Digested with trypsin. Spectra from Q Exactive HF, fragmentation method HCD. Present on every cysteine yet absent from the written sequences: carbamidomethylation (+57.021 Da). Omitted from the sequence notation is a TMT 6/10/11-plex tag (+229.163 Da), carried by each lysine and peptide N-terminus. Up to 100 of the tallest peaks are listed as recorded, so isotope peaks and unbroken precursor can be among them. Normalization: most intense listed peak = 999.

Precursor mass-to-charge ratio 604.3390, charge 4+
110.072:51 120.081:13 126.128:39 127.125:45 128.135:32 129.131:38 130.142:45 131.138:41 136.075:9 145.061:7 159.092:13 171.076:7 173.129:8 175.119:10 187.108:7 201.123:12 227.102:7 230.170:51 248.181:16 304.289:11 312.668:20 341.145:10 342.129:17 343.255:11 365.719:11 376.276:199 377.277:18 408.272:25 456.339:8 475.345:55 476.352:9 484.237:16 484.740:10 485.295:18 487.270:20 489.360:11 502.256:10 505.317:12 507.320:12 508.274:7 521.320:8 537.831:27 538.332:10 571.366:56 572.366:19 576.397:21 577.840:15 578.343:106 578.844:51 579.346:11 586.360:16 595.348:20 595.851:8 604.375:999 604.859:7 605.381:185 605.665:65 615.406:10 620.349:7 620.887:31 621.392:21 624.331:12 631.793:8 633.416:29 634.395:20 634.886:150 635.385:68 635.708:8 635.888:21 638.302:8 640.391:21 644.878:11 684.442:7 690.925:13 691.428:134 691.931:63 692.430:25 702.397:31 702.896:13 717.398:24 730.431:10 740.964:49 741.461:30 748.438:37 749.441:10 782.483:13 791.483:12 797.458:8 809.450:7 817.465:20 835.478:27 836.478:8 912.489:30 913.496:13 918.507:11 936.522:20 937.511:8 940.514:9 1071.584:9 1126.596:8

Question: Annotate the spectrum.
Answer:
126.13,reporter
127.13,reporter
128.14,reporter
129.13,reporter
130.14,reporter
131.14,reporter
230.17,tag ion
342.13,int(DPE)
343.26,b1+
376.28,y1+
377.28,y1+ isotope
456.34,b2+
505.32,y2+
537.83,y5++
538.33,y5++ isotope
571.37,b3+
572.37,b3+ isotope
595.35,y6++
595.85,y6++ isotope
620.35,y3+
644.88,y7++
702.40,y8++
702.90,y8++ isotope
717.40,y4+
797.46,b5+
809.45,y10++
912.49,b6+
913.50,b6+ isotope
1126.60,b8+

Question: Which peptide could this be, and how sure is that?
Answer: LLDPEDVDVDKPDEK 99%

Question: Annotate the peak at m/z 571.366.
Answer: m/z 571.366 represents b3+, namely the first 3 residues (LLD), charge 1+.

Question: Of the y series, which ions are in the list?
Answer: y1, y2, y3, y4, y5, y6, y7, y8 and y10.

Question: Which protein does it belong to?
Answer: Spectrin repeat containing nuclear envelope protein 1 (Syne1, A0ABK0LEP2), residues 262 to 276.

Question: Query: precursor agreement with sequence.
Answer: m/z calculated: 604.3372. Resulting error: +3.0 ppm.